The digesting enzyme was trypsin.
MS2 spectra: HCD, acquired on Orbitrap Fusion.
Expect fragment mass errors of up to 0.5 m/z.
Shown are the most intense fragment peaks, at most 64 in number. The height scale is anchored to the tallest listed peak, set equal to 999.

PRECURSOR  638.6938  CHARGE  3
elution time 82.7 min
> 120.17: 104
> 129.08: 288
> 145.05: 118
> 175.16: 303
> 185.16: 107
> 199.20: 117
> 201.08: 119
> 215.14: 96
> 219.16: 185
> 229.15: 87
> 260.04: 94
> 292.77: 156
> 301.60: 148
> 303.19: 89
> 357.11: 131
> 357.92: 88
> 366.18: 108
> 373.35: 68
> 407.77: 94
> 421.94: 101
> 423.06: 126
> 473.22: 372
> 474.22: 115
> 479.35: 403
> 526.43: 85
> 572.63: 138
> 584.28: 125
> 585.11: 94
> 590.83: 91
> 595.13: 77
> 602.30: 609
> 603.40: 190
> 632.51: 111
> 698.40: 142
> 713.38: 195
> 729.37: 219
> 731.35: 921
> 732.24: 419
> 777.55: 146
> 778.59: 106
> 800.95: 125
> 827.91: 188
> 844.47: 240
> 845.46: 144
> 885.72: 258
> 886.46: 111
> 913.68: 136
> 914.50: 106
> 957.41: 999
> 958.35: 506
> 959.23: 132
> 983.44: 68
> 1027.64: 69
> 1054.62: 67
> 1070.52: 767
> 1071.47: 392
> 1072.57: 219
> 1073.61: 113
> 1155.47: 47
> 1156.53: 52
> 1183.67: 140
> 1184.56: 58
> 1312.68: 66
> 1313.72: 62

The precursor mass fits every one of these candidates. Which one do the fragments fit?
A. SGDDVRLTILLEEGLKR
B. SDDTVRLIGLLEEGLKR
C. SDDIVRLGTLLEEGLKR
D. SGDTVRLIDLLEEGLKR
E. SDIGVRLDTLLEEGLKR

(D)
b and y ions matched: 20 for A, 15 for B, 15 for C, 23 for D and 16 for E.

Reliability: secure, 99%
Ions assigned:
y1	175.16
y2	303.19
y4	473.22
y5	602.30
y5 2+	301.60
y6	731.35
y6 2+	366.18
y7	844.47
y13 2+	777.55
y14 2+	827.91
y15 2+	885.72
y15 3+	590.83
b2	145.05
b3	260.04
b7	729.37
b8 2+	421.94
b9	957.41
b10	1070.52
b11	1183.67
b12	1312.68
y6-H2O	713.38
y9-H2O	1054.62
y8 2+ or b9 2+	479.35
y5-H2O or y10-H2O 2+	584.28
y4 isotope	474.22
y5 isotope	603.40
y6 isotope	732.24
y7 isotope	845.46
b9 isotope	958.35
b10 isotope	1071.47
b11 isotope	1184.56
b12 isotope	1313.72